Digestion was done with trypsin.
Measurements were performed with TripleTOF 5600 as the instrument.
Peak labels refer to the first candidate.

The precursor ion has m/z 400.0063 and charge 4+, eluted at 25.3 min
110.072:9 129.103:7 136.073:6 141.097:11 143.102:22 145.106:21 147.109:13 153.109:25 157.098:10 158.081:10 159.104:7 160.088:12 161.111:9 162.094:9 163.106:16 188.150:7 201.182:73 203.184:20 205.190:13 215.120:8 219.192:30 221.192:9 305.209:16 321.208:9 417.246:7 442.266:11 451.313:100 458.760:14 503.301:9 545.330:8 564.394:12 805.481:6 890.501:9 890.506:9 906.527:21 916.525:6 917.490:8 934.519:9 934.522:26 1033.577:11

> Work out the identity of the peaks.
451.313 (y1 +K(itraq8)), 564.394 (y2 +I), 417.246 (b5++), 934.522 (b6 +T), 1033.577 (b7 +V), 545.330 (b2-NH3), 321.208 (b3-H2O++), 916.525 (b6-H2O), 917.490 (b6-NH3), 458.760 (b6-H2O++), 305.209 (intact tag)

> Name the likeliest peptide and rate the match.
  (itraq8)-TRPSSTVIK(itraq8) [very likely]

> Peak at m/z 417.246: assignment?
m/z 417.246 corresponds to b5++, i.e. the first 5 residues (TRPSS), charge 2+.